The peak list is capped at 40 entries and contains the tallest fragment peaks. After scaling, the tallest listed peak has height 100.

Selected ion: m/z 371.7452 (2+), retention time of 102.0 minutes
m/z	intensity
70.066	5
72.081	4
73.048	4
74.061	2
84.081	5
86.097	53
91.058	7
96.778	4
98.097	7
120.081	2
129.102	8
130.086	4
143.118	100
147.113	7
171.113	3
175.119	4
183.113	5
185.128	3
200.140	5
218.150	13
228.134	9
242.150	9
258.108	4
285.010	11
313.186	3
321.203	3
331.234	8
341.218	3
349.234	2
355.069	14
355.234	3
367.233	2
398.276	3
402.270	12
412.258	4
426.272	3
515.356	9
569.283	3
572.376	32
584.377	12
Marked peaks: 147.11 [y1], 218.15 [y2], 331.23 [y3], 402.27 [y4], 515.36 [y5], 572.38 [y6], 171.11 [b1], 228.13 [b2], 341.22 [b3], 412.26 [b4], 129.10 [y1-H2O], 130.09 [y1-NH3], 143.12 [a1], 200.14 [a2], 185.13 [internal LA], 242.15 [internal GLA], 355.23 [internal GLAL], 84.08 [imm K-NH3], 86.10 [imm L/I]
Matches:
  [Carbamidomethyl]-LGLALAK	0.45
  [Carbamidomethyl]-LGLAIAK	0.45
Leucine and isoleucine cannot be told apart here.
Neutral mass: 741.476 Da

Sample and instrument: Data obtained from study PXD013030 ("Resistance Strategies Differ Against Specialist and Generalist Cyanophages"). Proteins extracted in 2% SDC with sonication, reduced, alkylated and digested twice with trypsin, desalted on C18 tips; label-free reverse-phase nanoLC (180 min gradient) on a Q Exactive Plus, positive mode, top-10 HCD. Sample details: organism: Synechococcus; treatment: cyanophage infection. Protease: trypsin. How were the ions fragmented? By HCD.